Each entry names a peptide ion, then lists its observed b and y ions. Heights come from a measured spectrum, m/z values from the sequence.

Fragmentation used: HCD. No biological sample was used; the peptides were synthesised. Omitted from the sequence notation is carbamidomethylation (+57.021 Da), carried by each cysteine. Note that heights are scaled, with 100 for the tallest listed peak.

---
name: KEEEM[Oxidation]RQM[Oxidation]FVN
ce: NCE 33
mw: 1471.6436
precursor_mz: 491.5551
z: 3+
m_z: [133.061, 232.129, 258.145, 379.198, 387.187, 410.187, 474.216, 516.230, 526.233, 547.734, 621.268, 670.802, 947.425, 1094.460]
intensity: [100, 6, 3, 1, 2, 2, 30, 10, 1, 65, 41, 11, 1, 1]
annotation: ["y1", "y2", "b2", "y3", "b3", "b6++", "b7++", "b4", "y4", "b8++", "b9++", "b10++", "b7", "b8"]

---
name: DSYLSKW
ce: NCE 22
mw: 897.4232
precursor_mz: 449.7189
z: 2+
m_z: [203.066, 205.097, 333.192, 348.689, 366.130, 392.205, 420.224, 479.214, 533.308, 566.246, 694.341, 696.372, 783.404]
intensity: [41, 18, 16, 44, 25, 4, 71, 9, 100, 6, 2, 76, 3]
annotation: ["b2", "y1", "y2", "y5++", "b3", "y6++", "y3", "b4", "y4", "b5", "b6", "y5", "y6"]

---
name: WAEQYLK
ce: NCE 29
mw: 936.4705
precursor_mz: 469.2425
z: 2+
m_z: [147.113, 258.124, 260.197, 387.166, 423.260, 515.225, 551.319, 678.288, 680.361, 751.398, 791.372]
intensity: [24, 9, 14, 4, 15, 1, 15, 1, 51, 100, 1]
annotation: ["y1", "b2", "y2", "b3", "y3", "b4", "y4", "b5", "y5", "y6", "b6"]